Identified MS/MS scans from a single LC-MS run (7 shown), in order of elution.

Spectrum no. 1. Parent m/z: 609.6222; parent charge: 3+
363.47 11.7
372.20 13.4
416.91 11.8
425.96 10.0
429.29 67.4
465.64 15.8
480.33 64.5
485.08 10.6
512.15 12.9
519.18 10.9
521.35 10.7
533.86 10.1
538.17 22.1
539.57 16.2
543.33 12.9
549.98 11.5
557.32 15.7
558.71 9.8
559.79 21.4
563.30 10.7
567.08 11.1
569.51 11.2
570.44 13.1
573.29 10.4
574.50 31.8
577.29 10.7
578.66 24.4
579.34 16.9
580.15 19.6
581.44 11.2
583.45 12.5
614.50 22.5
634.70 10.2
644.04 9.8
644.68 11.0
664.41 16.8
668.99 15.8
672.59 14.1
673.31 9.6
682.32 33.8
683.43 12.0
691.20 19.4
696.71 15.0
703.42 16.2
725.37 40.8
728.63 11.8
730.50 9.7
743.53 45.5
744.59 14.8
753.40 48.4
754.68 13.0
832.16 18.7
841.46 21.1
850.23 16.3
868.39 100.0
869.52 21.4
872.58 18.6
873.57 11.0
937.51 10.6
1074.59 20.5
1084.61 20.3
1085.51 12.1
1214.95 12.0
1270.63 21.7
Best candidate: RYTSSSADSEEGKGPQK - 99%
Precursor error: +0.3 ppm
Explained intensity: 54%
Residues whose order the peaks leave open: R1-Y2, T3-S6, P15-K17
Explained peaks:
363.47 11.7 "unassigned"
372.20 13.4 "y3+ or y7++"
416.91 11.8 "unassigned"
425.96 10.0 "b8-H2O++"
429.29 67.4 "y4+"
465.64 15.8 "unassigned"
480.33 64.5 "y9++"
485.08 10.6 "unassigned"
512.15 12.9 "unassigned"
519.18 10.9 "unassigned"
521.35 10.7 "unassigned"
533.86 10.1 "b10-H2O++"
538.17 22.1 "y10++"
539.57 16.2 "unassigned"
543.33 12.9 "unassigned"
549.98 11.5 "unassigned"
557.32 15.7 "y5+"
558.71 9.8 "unassigned"
559.79 21.4 "unassigned"
563.30 10.7 "unassigned"
567.08 11.1 "unassigned"
569.51 11.2 "unassigned"
570.44 13.1 "unassigned"
573.29 10.4 "y11++"
574.50 31.8 "unassigned"
577.29 10.7 "unassigned"
578.66 24.4 "unassigned"
579.34 16.9 "unassigned"
580.15 19.6 "unassigned"
581.44 11.2 "unassigned"
583.45 12.5 "unassigned"
614.50 22.5 "y6+"
634.70 10.2 "unassigned"
644.04 9.8 "unassigned"
644.68 11.0 "unassigned"
664.41 16.8 "b6-H2O+"
668.99 15.8 "unassigned"
672.59 14.1 "unassigned"
673.31 9.6 "unassigned"
682.32 33.8 "b6+"
683.43 12.0 "b6+ isotope"
691.20 19.4 "unassigned"
696.71 15.0 "unassigned"
703.42 16.2 "unassigned"
725.37 40.8 "unassigned"
728.63 11.8 "b14++"
730.50 9.7 "unassigned"
743.53 45.5 "y7+"
744.59 14.8 "y7+ isotope"
753.40 48.4 "b7+"
754.68 13.0 "y15++"
832.16 18.7 "unassigned"
841.46 21.1 "unassigned"
850.23 16.3 "unassigned"
868.39 100.0 "b8+"
869.52 21.4 "b8+ isotope"
872.58 18.6 "y8+"
873.57 11.0 "y8+ isotope"
937.51 10.6 "b9-H2O+"
1074.59 20.5 "y10+"
1084.61 20.3 "b10+"
1085.51 12.1 "b10+ isotope"
1214.95 12.0 "unassigned"
1270.63 21.7 "b12+"

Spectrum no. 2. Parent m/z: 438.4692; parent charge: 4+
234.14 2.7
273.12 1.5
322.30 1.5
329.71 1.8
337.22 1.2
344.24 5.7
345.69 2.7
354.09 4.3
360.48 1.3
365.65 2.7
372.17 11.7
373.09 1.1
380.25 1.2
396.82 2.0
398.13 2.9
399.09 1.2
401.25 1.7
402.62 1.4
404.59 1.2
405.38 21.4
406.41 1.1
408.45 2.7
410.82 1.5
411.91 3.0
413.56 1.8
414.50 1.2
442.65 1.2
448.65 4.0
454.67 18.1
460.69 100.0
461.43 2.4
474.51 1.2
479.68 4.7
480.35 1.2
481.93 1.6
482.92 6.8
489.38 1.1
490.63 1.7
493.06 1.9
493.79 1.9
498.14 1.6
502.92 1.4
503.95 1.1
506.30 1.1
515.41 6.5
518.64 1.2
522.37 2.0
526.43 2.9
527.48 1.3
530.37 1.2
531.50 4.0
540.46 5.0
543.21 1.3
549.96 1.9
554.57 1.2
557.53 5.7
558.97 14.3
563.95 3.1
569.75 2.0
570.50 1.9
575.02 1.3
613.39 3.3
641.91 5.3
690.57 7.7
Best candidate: TGGGVPGSSSPHPGTGSRR - 90%
Precursor error: -1.7 ppm
Explained intensity: 49%
Residues whose order the peaks leave open: T1-V5, G7-S10, P11-R19
Explained peaks:
234.14 2.7 "unassigned"
273.12 1.5 "unassigned"
322.30 1.5 "unassigned"
329.71 1.8 "unassigned"
337.22 1.2 "unassigned"
344.24 5.7 "unassigned"
345.69 2.7 "unassigned"
354.09 4.3 "unassigned"
360.48 1.3 "unassigned"
365.65 2.7 "unassigned"
372.17 11.7 "b5+"
373.09 1.1 "b5+ isotope"
380.25 1.2 "unassigned"
396.82 2.0 "unassigned"
398.13 2.9 "unassigned"
399.09 1.2 "unassigned"
401.25 1.7 "unassigned"
402.62 1.4 "unassigned"
404.59 1.2 "unassigned"
405.38 21.4 "unassigned"
406.41 1.1 "unassigned"
408.45 2.7 "unassigned"
410.82 1.5 "unassigned"
411.91 3.0 "unassigned"
413.56 1.8 "unassigned"
414.50 1.2 "unassigned"
442.65 1.2 "unassigned"
448.65 4.0 "unassigned"
454.67 18.1 "y14-H2O+++"
460.69 100.0 "y14+++"
461.43 2.4 "unassigned"
474.51 1.2 "unassigned"
479.68 4.7 "unassigned"
480.35 1.2 "unassigned"
481.93 1.6 "unassigned"
482.92 6.8 "y9++"
489.38 1.1 "unassigned"
490.63 1.7 "unassigned"
493.06 1.9 "unassigned"
493.79 1.9 "unassigned"
498.14 1.6 "unassigned"
502.92 1.4 "unassigned"
503.95 1.1 "unassigned"
506.30 1.1 "unassigned"
515.41 6.5 "unassigned"
518.64 1.2 "unassigned"
522.37 2.0 "unassigned"
526.43 2.9 "unassigned"
527.48 1.3 "unassigned"
530.37 1.2 "unassigned"
531.50 4.0 "unassigned"
540.46 5.0 "unassigned"
543.21 1.3 "unassigned"
549.96 1.9 "unassigned"
554.57 1.2 "unassigned"
557.53 5.7 "unassigned"
558.97 14.3 "unassigned"
563.95 3.1 "unassigned"
569.75 2.0 "unassigned"
570.50 1.9 "unassigned"
575.02 1.3 "unassigned"
613.39 3.3 "unassigned"
641.91 5.3 "y13++"
690.57 7.7 "y14++"

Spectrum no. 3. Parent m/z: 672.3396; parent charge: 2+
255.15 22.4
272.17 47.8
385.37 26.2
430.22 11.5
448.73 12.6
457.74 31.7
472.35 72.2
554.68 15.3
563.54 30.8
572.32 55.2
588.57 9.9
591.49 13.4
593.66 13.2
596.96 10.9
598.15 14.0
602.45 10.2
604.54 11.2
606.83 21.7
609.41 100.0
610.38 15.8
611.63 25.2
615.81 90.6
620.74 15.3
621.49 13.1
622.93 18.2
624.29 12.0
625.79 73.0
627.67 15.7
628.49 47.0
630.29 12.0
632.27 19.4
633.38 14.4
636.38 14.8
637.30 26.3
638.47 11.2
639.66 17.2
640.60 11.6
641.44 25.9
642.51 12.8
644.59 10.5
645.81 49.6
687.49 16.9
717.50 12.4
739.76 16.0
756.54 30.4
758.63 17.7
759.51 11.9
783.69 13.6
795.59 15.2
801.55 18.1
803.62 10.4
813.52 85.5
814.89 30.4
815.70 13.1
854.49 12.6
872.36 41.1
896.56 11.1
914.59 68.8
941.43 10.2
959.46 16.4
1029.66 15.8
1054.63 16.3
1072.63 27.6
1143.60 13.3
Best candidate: LSNDTGFHSLPR - 99%
Precursor error: +1.3 ppm
Explained intensity: 50%
Protein match: NHS-like protein 1 (Nhsl1, Q8CAF4)
Residues whose order the peaks leave open: P11-R12
Explained peaks:
255.15 22.4 "unassigned"
272.17 47.8 "y2+"
385.37 26.2 "y3+"
430.22 11.5 "b4+"
448.73 12.6 "unassigned"
457.74 31.7 "y8++"
472.35 72.2 "y4+"
554.68 15.3 "unassigned"
563.54 30.8 "unassigned"
572.32 55.2 "y10++"
588.57 9.9 "unassigned"
591.49 13.4 "unassigned"
593.66 13.2 "unassigned"
596.96 10.9 "unassigned"
598.15 14.0 "unassigned"
602.45 10.2 "unassigned"
604.54 11.2 "unassigned"
606.83 21.7 "unassigned"
609.41 100.0 "y5+"
610.38 15.8 "y5+ isotope"
611.63 25.2 "unassigned"
615.81 90.6 "y11++"
620.74 15.3 "unassigned"
621.49 13.1 "unassigned"
622.93 18.2 "unassigned"
624.29 12.0 "unassigned"
625.79 73.0 "unassigned"
627.67 15.7 "unassigned"
628.49 47.0 "unassigned"
630.29 12.0 "unassigned"
632.27 19.4 "unassigned"
633.38 14.4 "unassigned"
636.38 14.8 "unassigned"
637.30 26.3 "unassigned"
638.47 11.2 "unassigned"
639.66 17.2 "unassigned"
640.60 11.6 "unassigned"
641.44 25.9 "unassigned"
642.51 12.8 "unassigned"
644.59 10.5 "unassigned"
645.81 49.6 "unassigned"
687.49 16.9 "unassigned"
717.50 12.4 "unassigned"
739.76 16.0 "unassigned"
756.54 30.4 "y6+"
758.63 17.7 "unassigned"
759.51 11.9 "unassigned"
783.69 13.6 "unassigned"
795.59 15.2 "unassigned"
801.55 18.1 "unassigned"
803.62 10.4 "unassigned"
813.52 85.5 "y7+"
814.89 30.4 "unassigned"
815.70 13.1 "unassigned"
854.49 12.6 "b8-H2O+"
872.36 41.1 "b8+"
896.56 11.1 "y8-H2O+"
914.59 68.8 "y8+"
941.43 10.2 "b9-H2O+"
959.46 16.4 "b9+"
1029.66 15.8 "y9+"
1054.63 16.3 "b10-H2O+"
1072.63 27.6 "b10+"
1143.60 13.3 "y10+"

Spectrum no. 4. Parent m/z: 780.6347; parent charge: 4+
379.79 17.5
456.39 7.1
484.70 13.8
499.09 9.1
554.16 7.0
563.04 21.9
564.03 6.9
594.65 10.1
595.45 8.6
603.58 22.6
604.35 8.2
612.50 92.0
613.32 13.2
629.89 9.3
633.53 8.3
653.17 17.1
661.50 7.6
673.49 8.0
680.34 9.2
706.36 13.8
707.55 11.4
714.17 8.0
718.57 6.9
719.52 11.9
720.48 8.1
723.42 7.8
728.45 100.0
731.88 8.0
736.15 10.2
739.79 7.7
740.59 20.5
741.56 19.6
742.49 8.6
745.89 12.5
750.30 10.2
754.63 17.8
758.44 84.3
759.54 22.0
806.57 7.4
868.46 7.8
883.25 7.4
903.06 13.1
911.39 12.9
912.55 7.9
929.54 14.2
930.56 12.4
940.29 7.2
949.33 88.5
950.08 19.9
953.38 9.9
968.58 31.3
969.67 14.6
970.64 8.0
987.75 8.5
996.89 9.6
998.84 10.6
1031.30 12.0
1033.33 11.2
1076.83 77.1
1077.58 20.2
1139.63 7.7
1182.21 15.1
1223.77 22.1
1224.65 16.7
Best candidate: HVSSNQSQQQVPEKPETSC[Carbamidomethyl]PLPSGSLAAR - 90%
Precursor error: -0.2 ppm
Explained intensity: 47%
Protein match: Junctional cadherin 5-associated protein (Jcad, Q5DTX6)
Residues whose order the peaks leave open: H1-Q6, S7-Q8, P12-S18, P20-L21, S23-R29
Explained peaks:
379.79 17.5 "y8++"
456.39 7.1 "unassigned"
484.70 13.8 "unassigned"
499.09 9.1 "unassigned"
554.16 7.0 "unassigned"
563.04 21.9 "b10++"
564.03 6.9 "unassigned"
594.65 10.1 "unassigned"
595.45 8.6 "unassigned"
603.58 22.6 "unassigned"
604.35 8.2 "unassigned"
612.50 92.0 "b11++"
613.32 13.2 "unassigned"
629.89 9.3 "unassigned"
633.53 8.3 "unassigned"
653.17 17.1 "b6+"
661.50 7.6 "y7+"
673.49 8.0 "unassigned"
680.34 9.2 "unassigned"
706.36 13.8 "unassigned"
707.55 11.4 "unassigned"
714.17 8.0 "unassigned"
718.57 6.9 "unassigned"
719.52 11.9 "unassigned"
720.48 8.1 "unassigned"
723.42 7.8 "unassigned"
728.45 100.0 "unassigned"
731.88 8.0 "unassigned"
736.15 10.2 "unassigned"
739.79 7.7 "unassigned"
740.59 20.5 "unassigned"
741.56 19.6 "unassigned"
742.49 8.6 "unassigned"
745.89 12.5 "unassigned"
750.30 10.2 "unassigned"
754.63 17.8 "unassigned"
758.44 84.3 "y8+"
759.54 22.0 "y8+ isotope"
806.57 7.4 "unassigned"
868.46 7.8 "b8+"
883.25 7.4 "unassigned"
903.06 13.1 "unassigned"
911.39 12.9 "unassigned"
912.55 7.9 "unassigned"
929.54 14.2 "unassigned"
930.56 12.4 "unassigned"
940.29 7.2 "unassigned"
949.33 88.5 "y18++"
950.08 19.9 "unassigned"
953.38 9.9 "unassigned"
968.58 31.3 "y10+"
969.67 14.6 "y10+ isotope"
970.64 8.0 "unassigned"
987.75 8.5 "unassigned"
996.89 9.6 "b18++"
998.84 10.6 "y19++"
1031.30 12.0 "unassigned"
1033.33 11.2 "unassigned"
1076.83 77.1 "b19++"
1077.58 20.2 "unassigned"
1139.63 7.7 "unassigned"
1182.21 15.1 "unassigned"
1223.77 22.1 "b11+"
1224.65 16.7 "b11+ isotope"

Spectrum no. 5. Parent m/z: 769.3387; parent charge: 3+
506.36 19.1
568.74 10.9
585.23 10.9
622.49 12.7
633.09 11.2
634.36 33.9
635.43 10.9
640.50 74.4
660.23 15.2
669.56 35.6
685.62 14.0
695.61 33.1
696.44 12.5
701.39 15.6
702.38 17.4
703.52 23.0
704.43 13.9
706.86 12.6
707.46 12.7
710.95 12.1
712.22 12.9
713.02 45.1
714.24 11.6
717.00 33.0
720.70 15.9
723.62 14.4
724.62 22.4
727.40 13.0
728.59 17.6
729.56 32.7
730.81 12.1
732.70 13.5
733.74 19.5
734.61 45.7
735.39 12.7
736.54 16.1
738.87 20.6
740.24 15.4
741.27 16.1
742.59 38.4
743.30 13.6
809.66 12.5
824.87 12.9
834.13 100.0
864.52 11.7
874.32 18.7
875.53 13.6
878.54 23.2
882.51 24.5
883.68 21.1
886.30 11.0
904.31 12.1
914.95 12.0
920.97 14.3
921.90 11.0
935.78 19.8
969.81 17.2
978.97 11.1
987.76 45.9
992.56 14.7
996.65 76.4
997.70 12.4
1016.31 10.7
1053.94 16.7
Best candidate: SVQPEVELSGGSGSGGDEGADESR - 90%
Precursor error: +0.0 ppm
Explained intensity: 34%
Protein match: Neuron navigator 1 (Nav1, Q8CH77)
Residues whose order the peaks leave open: S1-Q3, P4-V6, E7-L8, G10-S14, D17-E18, G19-A20, D21-R24
Explained peaks:
506.36 19.1 "y4+"
568.74 10.9 "unassigned"
585.23 10.9 "unassigned"
622.49 12.7 "b6-H2O+"
633.09 11.2 "unassigned"
634.36 33.9 "y6+"
635.43 10.9 "y6+ isotope"
640.50 74.4 "b6+"
660.23 15.2 "unassigned"
669.56 35.6 "y15++"
685.62 14.0 "unassigned"
695.61 33.1 "unassigned"
696.44 12.5 "unassigned"
701.39 15.6 "unassigned"
702.38 17.4 "unassigned"
703.52 23.0 "unassigned"
704.43 13.9 "unassigned"
706.86 12.6 "unassigned"
707.46 12.7 "unassigned"
710.95 12.1 "unassigned"
712.22 12.9 "unassigned"
713.02 45.1 "y16++"
714.24 11.6 "unassigned"
717.00 33.0 "unassigned"
720.70 15.9 "unassigned"
723.62 14.4 "unassigned"
724.62 22.4 "unassigned"
727.40 13.0 "unassigned"
728.59 17.6 "unassigned"
729.56 32.7 "unassigned"
730.81 12.1 "unassigned"
732.70 13.5 "unassigned"
733.74 19.5 "unassigned"
734.61 45.7 "unassigned"
735.39 12.7 "unassigned"
736.54 16.1 "unassigned"
738.87 20.6 "unassigned"
740.24 15.4 "unassigned"
741.27 16.1 "unassigned"
742.59 38.4 "unassigned"
743.30 13.6 "unassigned"
809.66 12.5 "unassigned"
824.87 12.9 "unassigned"
834.13 100.0 "y18++"
864.52 11.7 "unassigned"
874.32 18.7 "unassigned"
875.53 13.6 "unassigned"
878.54 23.2 "y8+"
882.51 24.5 "b8+"
883.68 21.1 "unassigned"
886.30 11.0 "unassigned"
904.31 12.1 "unassigned"
914.95 12.0 "unassigned"
920.97 14.3 "unassigned"
921.90 11.0 "unassigned"
935.78 19.8 "unassigned"
969.81 17.2 "unassigned"
978.97 11.1 "unassigned"
987.76 45.9 "unassigned"
992.56 14.7 "y10+"
996.65 76.4 "y21++"
997.70 12.4 "unassigned"
1016.31 10.7 "unassigned"
1053.94 16.7 "unassigned"

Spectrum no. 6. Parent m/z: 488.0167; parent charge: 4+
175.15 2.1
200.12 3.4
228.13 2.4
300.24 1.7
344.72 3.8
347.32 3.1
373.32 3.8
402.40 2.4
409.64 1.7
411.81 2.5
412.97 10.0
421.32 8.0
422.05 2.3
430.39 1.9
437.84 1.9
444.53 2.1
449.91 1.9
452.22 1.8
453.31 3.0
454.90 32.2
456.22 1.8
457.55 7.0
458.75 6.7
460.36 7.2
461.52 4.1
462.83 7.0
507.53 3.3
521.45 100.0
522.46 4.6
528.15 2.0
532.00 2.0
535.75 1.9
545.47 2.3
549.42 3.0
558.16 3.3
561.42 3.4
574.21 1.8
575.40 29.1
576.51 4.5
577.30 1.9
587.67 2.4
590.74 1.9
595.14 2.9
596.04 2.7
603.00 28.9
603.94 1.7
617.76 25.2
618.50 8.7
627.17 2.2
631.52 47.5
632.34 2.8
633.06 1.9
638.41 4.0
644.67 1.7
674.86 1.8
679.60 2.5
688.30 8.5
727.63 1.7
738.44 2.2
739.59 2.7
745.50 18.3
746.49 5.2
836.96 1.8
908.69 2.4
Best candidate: SRPSSRPSSVYGLDLSIK - 90%
Precursor error: -0.0 ppm
Explained intensity: 63%
Residues whose order the peaks leave open: S1-V10, S16-K18
Explained peaks:
175.15 2.1 "unassigned"
200.12 3.4 "unassigned"
228.13 2.4 "unassigned"
300.24 1.7 "unassigned"
344.72 3.8 "unassigned"
347.32 3.1 "y3+"
373.32 3.8 "unassigned"
402.40 2.4 "unassigned"
409.64 1.7 "unassigned"
411.81 2.5 "unassigned"
412.97 10.0 "unassigned"
421.32 8.0 "b12+++"
422.05 2.3 "unassigned"
430.39 1.9 "unassigned"
437.84 1.9 "unassigned"
444.53 2.1 "unassigned"
449.91 1.9 "unassigned"
452.22 1.8 "unassigned"
453.31 3.0 "unassigned"
454.90 32.2 "y8++"
456.22 1.8 "unassigned"
457.55 7.0 "unassigned"
458.75 6.7 "unassigned"
460.36 7.2 "y4+"
461.52 4.1 "unassigned"
462.83 7.0 "unassigned"
507.53 3.3 "unassigned"
521.45 100.0 "b10++"
522.46 4.6 "unassigned"
528.15 2.0 "unassigned"
532.00 2.0 "unassigned"
535.75 1.9 "unassigned"
545.47 2.3 "unassigned"
549.42 3.0 "unassigned"
558.16 3.3 "unassigned"
561.42 3.4 "unassigned"
574.21 1.8 "unassigned"
575.40 29.1 "y5+"
576.51 4.5 "y5+ isotope"
577.30 1.9 "unassigned"
587.67 2.4 "unassigned"
590.74 1.9 "unassigned"
595.14 2.9 "unassigned"
596.04 2.7 "unassigned"
603.00 28.9 "b11++"
603.94 1.7 "unassigned"
617.76 25.2 "unassigned"
618.50 8.7 "unassigned"
627.17 2.2 "unassigned"
631.52 47.5 "b12++"
632.34 2.8 "unassigned"
633.06 1.9 "unassigned"
638.41 4.0 "unassigned"
644.67 1.7 "unassigned"
674.86 1.8 "unassigned"
679.60 2.5 "unassigned"
688.30 8.5 "y6+ or b13++"
727.63 1.7 "unassigned"
738.44 2.2 "unassigned"
739.59 2.7 "unassigned"
745.50 18.3 "y7+"
746.49 5.2 "y7+ isotope"
836.96 1.8 "unassigned"
908.69 2.4 "y8+"

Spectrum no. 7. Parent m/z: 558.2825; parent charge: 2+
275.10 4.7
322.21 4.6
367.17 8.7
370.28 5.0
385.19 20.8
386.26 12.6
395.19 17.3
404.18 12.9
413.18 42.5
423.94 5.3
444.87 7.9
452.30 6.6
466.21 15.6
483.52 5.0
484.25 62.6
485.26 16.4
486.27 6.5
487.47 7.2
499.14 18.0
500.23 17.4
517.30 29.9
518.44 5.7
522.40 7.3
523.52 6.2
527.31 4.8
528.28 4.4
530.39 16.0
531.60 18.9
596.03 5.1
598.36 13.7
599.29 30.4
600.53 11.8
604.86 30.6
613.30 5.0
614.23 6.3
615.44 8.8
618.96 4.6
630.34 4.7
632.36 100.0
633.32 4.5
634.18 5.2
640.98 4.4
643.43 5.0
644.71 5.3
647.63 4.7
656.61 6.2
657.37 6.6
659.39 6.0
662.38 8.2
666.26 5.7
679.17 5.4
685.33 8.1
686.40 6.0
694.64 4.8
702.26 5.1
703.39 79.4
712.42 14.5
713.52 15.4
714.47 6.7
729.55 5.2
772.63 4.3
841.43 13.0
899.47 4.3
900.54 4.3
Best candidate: [Gln->pyro-Glu]-QTSLADLEQK - 99%
Precursor error: -0.2 ppm
Explained intensity: 57%
Residues whose order the peaks leave open: Q1-T2, S3-L4, Q9-K10
Explained peaks:
275.10 4.7 "y2+"
322.21 4.6 "unassigned"
367.17 8.7 "unassigned"
370.28 5.0 "unassigned"
385.19 20.8 "a4+"
386.26 12.6 "unassigned"
395.19 17.3 "b4-H2O+"
404.18 12.9 "y3+"
413.18 42.5 "b4+"
423.94 5.3 "unassigned"
444.87 7.9 "unassigned"
452.30 6.6 "y8++"
466.21 15.6 "b5-H2O+"
483.52 5.0 "unassigned"
484.25 62.6 "b5+"
485.26 16.4 "b5+ isotope"
486.27 6.5 "unassigned"
487.47 7.2 "unassigned"
499.14 18.0 "unassigned"
500.23 17.4 "unassigned"
517.30 29.9 "y4+"
518.44 5.7 "y4+ isotope"
522.40 7.3 "unassigned"
523.52 6.2 "unassigned"
527.31 4.8 "unassigned"
528.28 4.4 "unassigned"
530.39 16.0 "unassigned"
531.60 18.9 "unassigned"
596.03 5.1 "unassigned"
598.36 13.7 "unassigned"
599.29 30.4 "b6+"
600.53 11.8 "unassigned"
604.86 30.6 "unassigned"
613.30 5.0 "unassigned"
614.23 6.3 "unassigned"
615.44 8.8 "unassigned"
618.96 4.6 "unassigned"
630.34 4.7 "unassigned"
632.36 100.0 "y5+"
633.32 4.5 "y5+ isotope"
634.18 5.2 "unassigned"
640.98 4.4 "unassigned"
643.43 5.0 "unassigned"
644.71 5.3 "unassigned"
647.63 4.7 "unassigned"
656.61 6.2 "unassigned"
657.37 6.6 "unassigned"
659.39 6.0 "unassigned"
662.38 8.2 "unassigned"
666.26 5.7 "unassigned"
679.17 5.4 "unassigned"
685.33 8.1 "y6-H2O+"
686.40 6.0 "unassigned"
694.64 4.8 "unassigned"
702.26 5.1 "unassigned"
703.39 79.4 "y6+"
712.42 14.5 "b7+"
713.52 15.4 "unassigned"
714.47 6.7 "unassigned"
729.55 5.2 "unassigned"
772.63 4.3 "unassigned"
841.43 13.0 "b8+"
899.47 4.3 "unassigned"
900.54 4.3 "unassigned"

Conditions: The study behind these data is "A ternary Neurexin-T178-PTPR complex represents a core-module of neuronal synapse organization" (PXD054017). Species listed for the study: Mus musculus and Rattus norvegicus. Sample details: material: brain membrane fraction; treatment: affinity purification with anti-RTN4R; method: Orbitrap Elite, CID top10. Peptides were generated by digestion with trypsin. MS2 resolution: low (0.5 m/z tolerance).